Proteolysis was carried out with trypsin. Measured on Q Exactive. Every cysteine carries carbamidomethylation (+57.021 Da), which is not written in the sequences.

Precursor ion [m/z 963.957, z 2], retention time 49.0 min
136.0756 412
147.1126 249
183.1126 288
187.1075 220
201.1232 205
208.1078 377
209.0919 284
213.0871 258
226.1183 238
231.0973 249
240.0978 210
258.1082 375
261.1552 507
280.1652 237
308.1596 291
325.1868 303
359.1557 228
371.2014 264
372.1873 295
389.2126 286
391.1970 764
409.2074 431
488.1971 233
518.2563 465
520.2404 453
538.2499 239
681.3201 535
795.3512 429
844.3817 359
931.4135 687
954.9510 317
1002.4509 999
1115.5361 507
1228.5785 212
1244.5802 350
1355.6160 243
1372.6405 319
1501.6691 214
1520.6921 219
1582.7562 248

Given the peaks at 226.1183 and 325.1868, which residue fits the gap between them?
The gap is 99.0685, which matches valine (V), residue mass 99.0684.

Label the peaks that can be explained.
136.0756: immonium Y
147.1126: y1
183.1126: VT-H2O internal
201.1232: VT internal
208.1078: b2-H2O
209.0919: b2-NH3
213.0871: TE-H2O internal
226.1183: b2
231.0973: TE internal
240.0978: EQ-H2O internal
258.1082: EQ internal
261.1552: y2
308.1596: b3-NH3
325.1868: b3
359.1557: TEQ internal
371.2014: y3-H2O
372.1873: y3-NH3
389.2126: y3
409.2074: b4-NH3
488.1971: TEQE internal
518.2563: y4
538.2499: b5-NH3
681.3201: y5
795.3512: b7-NH3
844.3817: y6
931.4135: y7
954.9510: prec-H2O²⁺
1002.4509: y8
1115.5361: y9
1228.5785: b11-H2O
1244.5802: y10
1355.6160: y11-NH3
1372.6405: y11
1501.6691: y12
1520.6921: b13-H2O

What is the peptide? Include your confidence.
QPVTEQEIASYYEQNK
Chance of being right: 0.99

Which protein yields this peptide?
Periplasmic chaperone PpiD (ppiD, P0ADY1), residues 207 to 222.

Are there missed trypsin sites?
Zero missed sites.